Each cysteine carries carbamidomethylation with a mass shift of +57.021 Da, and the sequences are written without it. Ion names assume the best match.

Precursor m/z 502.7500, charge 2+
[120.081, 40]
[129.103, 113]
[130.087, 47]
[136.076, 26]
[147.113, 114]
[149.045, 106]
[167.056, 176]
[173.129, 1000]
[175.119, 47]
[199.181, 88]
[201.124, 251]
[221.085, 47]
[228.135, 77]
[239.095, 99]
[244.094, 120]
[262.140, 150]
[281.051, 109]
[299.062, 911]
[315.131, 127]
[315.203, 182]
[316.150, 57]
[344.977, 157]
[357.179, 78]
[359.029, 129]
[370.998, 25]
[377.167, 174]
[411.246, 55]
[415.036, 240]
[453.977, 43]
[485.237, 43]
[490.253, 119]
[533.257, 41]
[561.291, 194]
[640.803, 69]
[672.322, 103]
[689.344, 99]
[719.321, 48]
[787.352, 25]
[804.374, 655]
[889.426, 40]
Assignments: 129.10 = y1-H2O; 130.09 = y1-NH3; 147.11 = y1; 173.13 = a2; 201.12 = b2; 244.09 = int(DQ); 262.14 = y2; 315.13 = int(DQA); 316.15 = b3; 357.18 = int(LDQ); 377.17 = y3; 490.25 = y4; 561.29 = y5; 672.32 = y6-NH3; 689.34 = y6; 787.35 = y7-NH3; 804.37 = y7
Possible identities:
#1 SLDQAIN[Deamidated]DK - almost certain, 99%
Modified residues: deamidation on N7
Elemental formula: C41H69N11O18
Monoisotopic mass: 1003.4822 Da
Explained intensity: 55%
From protein: Structural maintenance of chromosomes protein 3 (SMC3, Q9UQE7)
Species: Homo sapiens

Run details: The sample was obtained from Homo sapiens. Proteins were subjected to digestion with trypsin. Peptide fragmentation: HCD.